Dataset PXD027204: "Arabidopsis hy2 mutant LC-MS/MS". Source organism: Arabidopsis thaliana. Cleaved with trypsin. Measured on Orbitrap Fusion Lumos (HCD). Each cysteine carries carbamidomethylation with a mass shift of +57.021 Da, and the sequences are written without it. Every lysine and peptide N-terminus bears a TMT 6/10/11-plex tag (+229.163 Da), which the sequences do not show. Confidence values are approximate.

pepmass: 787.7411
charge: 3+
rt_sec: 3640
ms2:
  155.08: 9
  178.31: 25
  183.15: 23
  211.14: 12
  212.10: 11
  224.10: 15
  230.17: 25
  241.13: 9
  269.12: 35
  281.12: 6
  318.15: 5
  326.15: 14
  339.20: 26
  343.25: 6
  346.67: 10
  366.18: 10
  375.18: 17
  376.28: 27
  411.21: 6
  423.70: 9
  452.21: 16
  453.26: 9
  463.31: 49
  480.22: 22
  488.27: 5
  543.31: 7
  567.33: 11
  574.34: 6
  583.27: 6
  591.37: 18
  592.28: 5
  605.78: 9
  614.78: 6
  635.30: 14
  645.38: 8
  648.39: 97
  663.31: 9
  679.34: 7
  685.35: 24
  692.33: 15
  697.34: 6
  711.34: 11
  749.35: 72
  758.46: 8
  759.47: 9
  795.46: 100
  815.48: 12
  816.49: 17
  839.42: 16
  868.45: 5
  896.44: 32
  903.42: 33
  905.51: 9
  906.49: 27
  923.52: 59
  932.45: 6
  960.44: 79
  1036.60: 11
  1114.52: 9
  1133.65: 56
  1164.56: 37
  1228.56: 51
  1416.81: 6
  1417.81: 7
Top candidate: SGGGM(ox)GGPGGPGNPLQFGQSK
Reliability: confident, 99%
Runners-up: none found
Molecular formula: C95[13C]8H163N27[15N]2O32S; Calculated mass: 2360.1949 Da; Error: +2.8 ppm; Matched intensity: 80%; Cleavages seen: 15 of 20; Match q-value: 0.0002; Stretches of unproven order: S1-G4, P8-G9, P11-G12
Explained peaks: 155.08 -> internal-GP | 183.15 -> internal-PL-CO | 211.14 -> internal-PL | 212.10 -> internal-NP | 230.17 -> tag ion | 269.12 -> internal-PGN | 326.15 -> internal-GPGN | 339.20 -> internal-PLQ | 366.18 -> internal-PGNP | 376.28 -> y1 | 453.26 -> y6-H2O^2 | 463.31 -> y2 | 480.22 -> internal-PGGPGN | 488.27 -> b4 | 567.33 -> y8^2 | 574.34 -> y3-NH3 | 591.37 -> y3 | 635.30 -> b5 | 648.39 -> y4 | 685.35 -> b7-CH4SO | 692.33 -> b6 | 749.35 -> b7 | 795.46 -> y5 | 839.42 -> b9-CH4SO | 896.44 -> b10-CH4SO | 903.42 -> b9 | 905.51 -> y6-H2O | 906.49 -> y6-NH3 | 923.52 -> y6 | 932.45 -> a10 | 960.44 -> b10 | 1036.60 -> y7 | 1114.52 -> b12 | 1133.65 -> y8 | 1164.56 -> b13-CH4SO | 1228.56 -> b13